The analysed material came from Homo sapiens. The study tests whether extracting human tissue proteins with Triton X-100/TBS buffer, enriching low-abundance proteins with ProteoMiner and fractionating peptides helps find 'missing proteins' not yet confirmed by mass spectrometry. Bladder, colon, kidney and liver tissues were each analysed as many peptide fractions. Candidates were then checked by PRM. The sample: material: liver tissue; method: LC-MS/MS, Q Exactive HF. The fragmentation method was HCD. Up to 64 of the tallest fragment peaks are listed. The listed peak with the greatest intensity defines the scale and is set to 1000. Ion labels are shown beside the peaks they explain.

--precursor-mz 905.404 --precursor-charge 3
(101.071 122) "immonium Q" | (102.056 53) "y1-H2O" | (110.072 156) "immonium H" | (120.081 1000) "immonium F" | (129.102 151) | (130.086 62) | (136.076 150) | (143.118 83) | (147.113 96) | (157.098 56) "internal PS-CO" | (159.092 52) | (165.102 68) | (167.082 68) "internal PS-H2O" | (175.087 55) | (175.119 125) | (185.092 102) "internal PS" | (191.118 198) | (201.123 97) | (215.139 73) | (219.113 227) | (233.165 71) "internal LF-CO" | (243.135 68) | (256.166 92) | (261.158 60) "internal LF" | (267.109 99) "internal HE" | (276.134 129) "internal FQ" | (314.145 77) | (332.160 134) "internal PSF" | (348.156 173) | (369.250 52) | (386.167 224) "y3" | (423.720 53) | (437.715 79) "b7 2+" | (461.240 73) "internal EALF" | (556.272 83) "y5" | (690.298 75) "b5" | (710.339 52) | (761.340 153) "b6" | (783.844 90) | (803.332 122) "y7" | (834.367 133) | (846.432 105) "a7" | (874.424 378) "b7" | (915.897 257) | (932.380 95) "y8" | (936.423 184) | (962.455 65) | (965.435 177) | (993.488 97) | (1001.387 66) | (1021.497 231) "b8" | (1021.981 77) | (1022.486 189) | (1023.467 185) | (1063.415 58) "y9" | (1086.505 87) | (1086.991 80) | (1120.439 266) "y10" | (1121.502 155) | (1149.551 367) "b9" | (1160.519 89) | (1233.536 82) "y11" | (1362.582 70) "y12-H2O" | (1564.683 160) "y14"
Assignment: FRC[Carbamidomethyl]PEALFQPSFLGMESC[Carbamidomethyl]GIHET with an M+1 precursor
ID confidence: high
Modified residues: carbamidomethylation on C3 and carbamidomethylation on C18 | Formula: C119H177N31O36S3 | Explained intensity: 54% | Neutral mass: 2713.190 Da (M+1 peak) | Stretches of unproven order: F1-E5, P10-F12, S17-C18, G19-I20, H21-T23